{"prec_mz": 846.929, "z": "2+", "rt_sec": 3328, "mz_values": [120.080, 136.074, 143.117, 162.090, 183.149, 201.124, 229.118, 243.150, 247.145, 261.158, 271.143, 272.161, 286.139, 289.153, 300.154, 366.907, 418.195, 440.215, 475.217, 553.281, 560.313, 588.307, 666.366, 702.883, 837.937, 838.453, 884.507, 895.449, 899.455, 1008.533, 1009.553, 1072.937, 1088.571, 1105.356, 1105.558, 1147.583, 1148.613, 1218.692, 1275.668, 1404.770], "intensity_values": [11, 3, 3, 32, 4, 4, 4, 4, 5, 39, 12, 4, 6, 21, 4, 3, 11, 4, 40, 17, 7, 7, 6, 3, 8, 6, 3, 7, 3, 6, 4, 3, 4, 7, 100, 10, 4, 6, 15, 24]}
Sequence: (ac)-FVEGLPINDFSREK
Estimated probability: 90%
PTMs: acetylation on the N-terminus | Chemical formula: C77H117N19O24 | Calculated monoisotopic mass: 1691.8519 Da | Intensity explained: 72% | Precursor neutral mass: 1691.843 Da
Peak identities: 1105.56: y9; 553.28: y9^2+; 1275.67: y11 +GL; 289.15: b2 +(ac)-FV; 418.20: b3 +E; 475.22: b4 +G; 588.31: b5 +L; 271.14: b2-18; 895.45: b8-17; 162.09: a1; 261.16: a2; 201.12: internal-VE-28; 229.12: internal-VE; 286.14: internal-VEG; 300.15: internal-EGL; 440.22: internal-PIND; 120.08: imm F

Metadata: The sample comes from Homo sapiens. The peptides come from proteins digested with trypsin. Tandem mass spectra were obtained by HCD.